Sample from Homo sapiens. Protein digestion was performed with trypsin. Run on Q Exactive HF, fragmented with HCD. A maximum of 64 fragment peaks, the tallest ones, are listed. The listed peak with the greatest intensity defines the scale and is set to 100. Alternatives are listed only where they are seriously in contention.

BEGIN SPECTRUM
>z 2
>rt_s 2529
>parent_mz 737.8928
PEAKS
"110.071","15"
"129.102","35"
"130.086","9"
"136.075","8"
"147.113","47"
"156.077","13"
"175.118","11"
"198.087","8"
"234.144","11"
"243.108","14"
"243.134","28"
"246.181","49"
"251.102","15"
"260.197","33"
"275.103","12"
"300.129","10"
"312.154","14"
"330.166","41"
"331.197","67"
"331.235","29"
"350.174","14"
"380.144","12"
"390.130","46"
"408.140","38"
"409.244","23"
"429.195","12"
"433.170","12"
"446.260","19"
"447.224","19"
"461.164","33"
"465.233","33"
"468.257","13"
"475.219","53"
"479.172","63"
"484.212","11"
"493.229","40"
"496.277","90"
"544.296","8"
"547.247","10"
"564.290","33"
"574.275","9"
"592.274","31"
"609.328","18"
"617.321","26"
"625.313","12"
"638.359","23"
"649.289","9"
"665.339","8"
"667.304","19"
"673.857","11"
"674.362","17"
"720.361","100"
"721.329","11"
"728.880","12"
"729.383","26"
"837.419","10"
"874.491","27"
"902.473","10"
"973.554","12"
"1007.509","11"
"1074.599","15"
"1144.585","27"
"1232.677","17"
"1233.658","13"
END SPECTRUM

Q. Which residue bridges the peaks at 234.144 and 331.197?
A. The spacing comes out at 97.053. That corresponds to proline (P), residue mass 97.053.

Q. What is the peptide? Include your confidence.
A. [+57.0215]-ANGTTVHVGIHPSK
Confidence: high

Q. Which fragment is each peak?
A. 331.20 y(3); 147.11 y(1); 129.10 y(1)-H2O; 564.29 b(11)-NH3^2; 874.49 y(8); 1144.59 b(11); 729.38 prec-NH3^2; 638.36 y(6); 1232.68 y(12); 674.36 y(13)^2 isotope; 1074.60 y(10); 110.07 H immonium; 243.11 b(2); 468.26 y(4); 973.55 y(9); 728.88 prec-H2O^2; 673.86 y(13)^2; 484.21 b(5)-H2O; 1007.51 b(10); 721.33 b(7)-NH3; 234.14 y(2); 837.42 b(8); 300.13 b(3); 130.09 y(1)-NH3; 665.34 y(13)-NH3^2

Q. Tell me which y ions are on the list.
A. y1, y2, y3, y4, y6, y8, y9, y10, y12 and y13.

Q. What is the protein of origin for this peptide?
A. Ribosomal protein uL24-like (RPL26L1, Q9UNX3), residues 90 to 103; the same sequence is also encoded elsewhere (other genes: 1).